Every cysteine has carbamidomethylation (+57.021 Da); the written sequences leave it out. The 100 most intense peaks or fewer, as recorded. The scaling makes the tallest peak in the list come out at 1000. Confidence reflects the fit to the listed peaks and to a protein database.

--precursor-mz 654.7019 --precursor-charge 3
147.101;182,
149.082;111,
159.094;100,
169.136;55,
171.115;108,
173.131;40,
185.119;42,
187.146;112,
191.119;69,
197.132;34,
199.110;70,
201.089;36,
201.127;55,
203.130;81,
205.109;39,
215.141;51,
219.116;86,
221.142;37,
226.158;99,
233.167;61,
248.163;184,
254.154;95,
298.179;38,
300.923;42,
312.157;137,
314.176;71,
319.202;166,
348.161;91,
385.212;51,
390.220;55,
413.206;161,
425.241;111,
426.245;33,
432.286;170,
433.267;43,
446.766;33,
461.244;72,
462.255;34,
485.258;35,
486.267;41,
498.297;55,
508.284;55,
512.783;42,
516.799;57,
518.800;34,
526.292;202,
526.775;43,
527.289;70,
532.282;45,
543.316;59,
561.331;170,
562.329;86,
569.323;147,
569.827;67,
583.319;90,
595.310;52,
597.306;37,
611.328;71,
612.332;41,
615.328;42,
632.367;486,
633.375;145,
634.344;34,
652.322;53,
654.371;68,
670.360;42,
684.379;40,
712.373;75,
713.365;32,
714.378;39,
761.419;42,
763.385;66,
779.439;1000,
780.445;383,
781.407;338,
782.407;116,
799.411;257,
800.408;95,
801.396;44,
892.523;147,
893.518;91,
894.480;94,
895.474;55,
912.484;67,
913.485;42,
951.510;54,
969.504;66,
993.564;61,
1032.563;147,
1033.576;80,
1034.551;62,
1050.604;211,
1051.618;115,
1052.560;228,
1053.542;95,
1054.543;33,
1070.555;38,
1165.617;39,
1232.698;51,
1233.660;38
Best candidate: TPVDIWSIGTIFAELATK
Estimated probability: 0.99
Elemental formula: C92H144N20O27; Calculated monoisotopic mass: 1961.0510 Da; Precursor mass error: +16.7 ppm; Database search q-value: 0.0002; Source protein: Cyclin-dependent kinase 1 (CDK1, P06493); Observed mass: 1961.084 Da
Explained peaks:
mz,ion
159.094,W immonium
169.136,PV-CO internal
171.115,a2
173.131,SI-CO internal
187.146,TI-CO internal
191.119,FA-CO internal
197.132,PV internal
199.110,b2
201.089,AE internal
201.127,SI internal
215.141,TI internal
219.116,FA internal
248.163,y2
298.179,b3
312.157,PVD internal
314.176,AEL internal
319.202,y3
348.161,FAE internal
385.212,a4
390.220,y7 2+
413.206,b4
425.241,PVDI internal
426.245,PVDI internal isotope
432.286,y4
446.766,y8 2+
461.244,IFAE internal
498.297,a5
508.284,b5-H2O
516.799,y10-H2O 2+
526.292,b5
543.316,y5-H2O
561.331,y5
562.329,y5 isotope
611.328,PVDIW internal
612.332,PVDIW internal isotope
632.367,y6
633.375,y6 isotope
684.379,a6
712.373,b6
761.419,y7-H2O
779.439,y7
780.445,y7 isotope
781.407,b7-H2O
782.407,b7-H2O isotope
799.411,b7
800.408,b7 isotope
892.523,y8
894.480,b8-H2O
912.484,b8
913.485,b8 isotope
951.510,b9-H2O
969.504,b9
993.564,y9
1050.604,y10
1052.560,b10-H2O
1070.555,b10
1232.698,y12-H2O

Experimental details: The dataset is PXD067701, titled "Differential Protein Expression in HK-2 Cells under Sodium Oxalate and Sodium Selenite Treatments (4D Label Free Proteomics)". Species: Homo sapiens. Conditions of this sample: strain: HK-2; material: cells. Peptides were generated by digestion with trypsin. MS2 spectra: HCD, acquired on Q Exactive.